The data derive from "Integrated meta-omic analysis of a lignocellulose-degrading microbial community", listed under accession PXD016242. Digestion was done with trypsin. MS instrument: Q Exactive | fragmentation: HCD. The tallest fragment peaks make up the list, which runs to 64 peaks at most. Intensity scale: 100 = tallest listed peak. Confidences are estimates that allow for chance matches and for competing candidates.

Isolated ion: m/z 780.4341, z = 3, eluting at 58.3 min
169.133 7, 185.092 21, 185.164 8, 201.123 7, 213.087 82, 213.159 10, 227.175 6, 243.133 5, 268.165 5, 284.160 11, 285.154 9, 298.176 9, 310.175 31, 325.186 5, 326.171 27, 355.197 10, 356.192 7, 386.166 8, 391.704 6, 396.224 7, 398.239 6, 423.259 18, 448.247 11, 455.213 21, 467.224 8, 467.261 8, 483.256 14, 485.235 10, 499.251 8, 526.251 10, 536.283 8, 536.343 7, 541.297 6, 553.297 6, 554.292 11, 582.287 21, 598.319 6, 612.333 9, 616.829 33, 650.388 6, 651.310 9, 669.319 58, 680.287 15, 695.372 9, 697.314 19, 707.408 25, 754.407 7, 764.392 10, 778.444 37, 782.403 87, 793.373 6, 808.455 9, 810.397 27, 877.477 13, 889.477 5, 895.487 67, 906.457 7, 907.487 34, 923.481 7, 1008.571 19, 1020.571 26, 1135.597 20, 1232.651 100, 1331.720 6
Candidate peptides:
  SPVAGAADILLVPDIEAGNILYK (0.99)
PTMs: none | Formula: C107H175N25O33 | Calculated monoisotopic mass: 2338.2784 Da | Error: +0.9 ppm | Share of listed intensity explained: 80% | Taxon: Coprothermobacter proteolyticus
Peaks accounted for: b2 at 185.092, internal LV-CO at 185.164, internal PD at 213.087, internal LV at 213.159, internal IL at 227.175, internal IE at 243.133, internal PVA at 268.165, b3 at 284.160, internal GNI at 285.154, y2 at 310.175, internal PVAG at 325.186, internal PDI at 326.171, b4 at 355.197, internal AGNI at 356.192, internal PVAGA at 396.224, internal GNIL at 398.239, y3 at 423.259, internal PDIE at 455.213, internal PVAGAA at 467.261, b6 at 483.256, internal PDIEA at 526.251, b7-H2O at 536.283, y4 at 536.343, b7 at 554.292, y11²⁺ at 616.829, y5 at 650.388, b8-H2O at 651.310, b8 at 669.319, y6 at 707.408, a9 at 754.407, b9-H2O at 764.392, y7 at 778.444, b9 at 782.403, b10-H2O at 877.477, y8-H2O at 889.477, b10 at 895.487, y8 at 907.487, b11 at 1008.571, y9 at 1020.571, y10 at 1135.597, y11 at 1232.651, y12 at 1331.720